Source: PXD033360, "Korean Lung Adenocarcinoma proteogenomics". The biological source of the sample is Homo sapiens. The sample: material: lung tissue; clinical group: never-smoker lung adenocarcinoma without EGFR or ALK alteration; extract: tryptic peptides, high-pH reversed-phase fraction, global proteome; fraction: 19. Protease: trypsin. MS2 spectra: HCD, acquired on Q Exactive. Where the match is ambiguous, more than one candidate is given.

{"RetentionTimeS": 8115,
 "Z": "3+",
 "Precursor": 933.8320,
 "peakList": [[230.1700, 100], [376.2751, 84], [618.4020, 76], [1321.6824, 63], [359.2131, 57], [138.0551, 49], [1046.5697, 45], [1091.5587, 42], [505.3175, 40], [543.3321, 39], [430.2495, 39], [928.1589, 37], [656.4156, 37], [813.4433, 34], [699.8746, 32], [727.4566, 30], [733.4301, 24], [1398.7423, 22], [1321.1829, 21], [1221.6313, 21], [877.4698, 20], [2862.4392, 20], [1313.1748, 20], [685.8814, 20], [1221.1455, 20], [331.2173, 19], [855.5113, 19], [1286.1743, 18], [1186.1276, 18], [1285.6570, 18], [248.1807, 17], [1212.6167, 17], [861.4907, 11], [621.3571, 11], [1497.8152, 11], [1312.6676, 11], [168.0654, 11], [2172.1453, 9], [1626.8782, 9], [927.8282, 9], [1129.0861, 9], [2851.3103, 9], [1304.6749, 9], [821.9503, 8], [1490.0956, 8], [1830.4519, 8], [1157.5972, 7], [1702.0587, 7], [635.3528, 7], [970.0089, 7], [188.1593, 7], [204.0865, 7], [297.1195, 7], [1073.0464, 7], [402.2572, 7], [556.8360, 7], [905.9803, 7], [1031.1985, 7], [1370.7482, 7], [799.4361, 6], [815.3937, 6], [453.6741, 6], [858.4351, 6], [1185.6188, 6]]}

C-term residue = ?
Lysine (K)

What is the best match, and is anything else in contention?
(tmt)-EALLAQREEEVQQGQQDLEK(tmt) (99%)

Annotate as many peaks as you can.
376.2751 → y1
505.3175 → y2
618.4020 → y3
733.4301 → y4
861.4907 → y5
1046.5697 → y7
1129.0861 → y17^2
1185.6188 → y18^2
1221.1455 → y19^2
359.2131 → b1
430.2495 → b2
543.3321 → b3
656.4156 → b4
727.4566 → b5
855.5113 → b6
635.3528 → b9^2
1398.7423 → b10
699.8746 → b10^2
1497.8152 → b11
813.4433 → b12^2
877.4698 → b13^2
905.9803 → b14^2
970.0089 → b15^2
1091.5587 → b17^2
1212.6167 → b19^2
1157.5972 → y8-NH3
1285.6570 → y9-NH3
331.2173 → a1
402.2572 → a2
1370.7482 → a10
927.8282 → precursor-H2O^3
928.1589 → precursor-NH3^3
230.1700 → whole tag

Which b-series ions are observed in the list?
b1, b2, b3, b4, b5, b6, b9, b10, b11, b12, b13, b14, b15, b17 and b19.

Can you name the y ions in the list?
y1, y2, y3, y4, y5, y7, y17, y18 and y19.